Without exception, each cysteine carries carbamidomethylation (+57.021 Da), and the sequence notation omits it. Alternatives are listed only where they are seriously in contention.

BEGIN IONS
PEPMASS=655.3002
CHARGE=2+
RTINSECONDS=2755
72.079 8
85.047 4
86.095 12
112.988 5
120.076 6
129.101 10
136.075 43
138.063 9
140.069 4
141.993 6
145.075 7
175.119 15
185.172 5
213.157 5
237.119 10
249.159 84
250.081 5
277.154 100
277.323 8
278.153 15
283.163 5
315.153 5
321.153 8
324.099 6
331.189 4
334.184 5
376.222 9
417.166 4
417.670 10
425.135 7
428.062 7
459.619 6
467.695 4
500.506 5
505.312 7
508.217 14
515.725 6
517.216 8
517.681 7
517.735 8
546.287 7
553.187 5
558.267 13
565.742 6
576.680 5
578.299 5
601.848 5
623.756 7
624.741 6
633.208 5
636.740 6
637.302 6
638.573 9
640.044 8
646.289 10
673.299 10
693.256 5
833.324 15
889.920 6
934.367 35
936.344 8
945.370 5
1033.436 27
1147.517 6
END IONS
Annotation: 175.119 (y(1)) | 558.267 (y(4)) | 673.299 (y(5)) | 833.324 (y(6)) | 417.166 (y(6)++) | 934.367 (y(7)) | 467.695 (y(7)++) | 1033.436 (y(8)) | 277.154 (b(2)) | 376.222 (b(3)) | 637.302 (b(5)) | 321.153 (y(2)-NH3) | 508.217 (y(8)-H2O++) | 249.159 (a(2)) | 646.289 (prec-H2O++) | 72.079 (imm. V) | 86.095 (imm. L/I) | 136.075 (imm. Y)
Call: YLVTCDGYYR (0.99)
Elemental formula: C59H84N14O18S
Monoisotopic mass: 1308.5809 Da
Explained intensity: 58%
Backbone bonds with an ion: 6 of 9
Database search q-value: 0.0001
Protein match: Acetate--CoA ligase (acs, I3R9Q5)
Taxon: Haloferax mediterranei
Precursor neutral mass: 1308.586 Da
Order not fixed by the main ion series: Y1-L2, G7-Y9

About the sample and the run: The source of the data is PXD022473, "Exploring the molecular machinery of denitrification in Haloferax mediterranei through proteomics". organism=Haloferax mediterranei ATCC 33500. The sample: strain: R-4 (ATCC 33500); material: membrane fraction (detergent micelles); genotype: wild type; treatment: anaerobic with 50 mM nitrate (denitrifying); time: 6 days anaerobic incubation; medium: 20% salt water with 0.5% yeast extract; extract: Triton X-100 solubilised membrane proteins; method: reversed-phase peptide LC, positive ESI QTOF, Auto MS/MS. Proteins were proteolysed with trypsin. Acquired with CID fragmentation.